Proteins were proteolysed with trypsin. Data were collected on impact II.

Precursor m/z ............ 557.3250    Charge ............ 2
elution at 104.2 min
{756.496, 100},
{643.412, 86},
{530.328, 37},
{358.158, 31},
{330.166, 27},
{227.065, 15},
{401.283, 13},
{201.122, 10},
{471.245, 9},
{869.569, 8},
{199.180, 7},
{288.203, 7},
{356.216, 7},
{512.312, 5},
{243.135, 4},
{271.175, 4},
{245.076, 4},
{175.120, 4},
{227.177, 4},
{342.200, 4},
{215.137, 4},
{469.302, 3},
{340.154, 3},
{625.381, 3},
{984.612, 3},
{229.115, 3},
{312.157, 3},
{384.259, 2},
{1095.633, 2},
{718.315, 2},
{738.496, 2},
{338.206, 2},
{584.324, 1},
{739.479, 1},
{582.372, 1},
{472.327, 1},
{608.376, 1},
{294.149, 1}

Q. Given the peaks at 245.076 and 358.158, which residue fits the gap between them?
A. The gap equals 113.082 and corresponds to leucine or isoleucine (L/I), which has a residue mass of 113.084.

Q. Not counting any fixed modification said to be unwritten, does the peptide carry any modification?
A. Yes, as follows: acetylation on the N-terminus.

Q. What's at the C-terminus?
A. Arginine (R)

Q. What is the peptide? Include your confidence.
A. [Acetyl]-SDILLELLR
Confidence: near certain, 99%
Competing matches: none in contention

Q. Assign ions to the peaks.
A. y1 (175.120), y2 (288.203), y3 (401.283), y4 (530.328), y5 (643.412), y6 (756.496), y7 (869.569), y8 (984.612), b2 (245.076), b3 (358.158), b4 (471.245), b5 (584.324), y2-NH3 (271.175), y3-NH3 (384.259), y4-H2O (512.312), y6-H2O (738.496), y6-NH3 (739.479), b2-H2O (227.065), b3-H2O (340.154), a3 (330.166), internal IL-CO (199.180), internal LE-CO (215.137), internal IL (227.177), internal LE (243.135), internal LLE-H2O (338.206), internal DIL (342.200), internal LLE (356.216), internal ILLE (469.302)

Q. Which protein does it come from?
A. inositol-1,4-bisphosphate 1-phosphatase (Inpp1, A0ABK0LV86), residues 49 to 57.